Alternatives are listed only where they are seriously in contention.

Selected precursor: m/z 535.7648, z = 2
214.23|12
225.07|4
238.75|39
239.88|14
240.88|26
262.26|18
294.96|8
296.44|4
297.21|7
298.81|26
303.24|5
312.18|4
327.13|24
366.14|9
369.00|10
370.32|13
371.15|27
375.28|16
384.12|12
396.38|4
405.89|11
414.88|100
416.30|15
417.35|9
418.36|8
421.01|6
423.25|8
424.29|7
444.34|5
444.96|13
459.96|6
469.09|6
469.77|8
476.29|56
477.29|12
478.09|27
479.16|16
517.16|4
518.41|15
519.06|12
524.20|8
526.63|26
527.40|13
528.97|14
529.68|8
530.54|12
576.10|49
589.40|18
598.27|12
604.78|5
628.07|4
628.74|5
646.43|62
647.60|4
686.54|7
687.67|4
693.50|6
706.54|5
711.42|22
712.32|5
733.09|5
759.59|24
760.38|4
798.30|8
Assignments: 262.26 [y2 +SR], 375.28 [y3 +L], 476.29 [y4 +T], 589.40 [y5 +L], 646.43 [y6 +G], 759.59 [y7 +L], 312.18 [b3 +SGS(ph)], 414.88 [y8-H3PO4^2], 327.13 [b4-H3PO4], 598.27 [b7-H3PO4], 711.42 [b8-H3PO4], 477.29 [y4 13C], 647.60 [y6 13C], 712.32 [b8-H3PO4 13C]
Rank 1: SGS(ph)LGLTLSR (50%); else S(ph)GSLGLTLSR (45%)
Localization is not certain.

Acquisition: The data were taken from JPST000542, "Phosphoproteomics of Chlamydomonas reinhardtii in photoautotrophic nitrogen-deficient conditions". The study asks which phosphorylation events depend on the kinase TAR1 in Chlamydomonas reinhardtii under photoautotrophic nitrogen-deficient conditions with air containing 5% CO2. Wild type, the tar1-1 mutant and a third line (C1, probably a complemented line) were sampled at 0, 0.5 and 6 h, with four replicates each, for phosphoproteomics. Sample details: organism: Chlamydomonas reinhardtii; material: cells; genotype: wild type; medium: photoautotrophic, nitrogen-deficient, air with 5% CO2. Proteins were subjected to digestion with trypsin. What were the spectra measured on? LTQ Orbitrap. Fragment masses are of low resolution, good to about 0.5 m/z.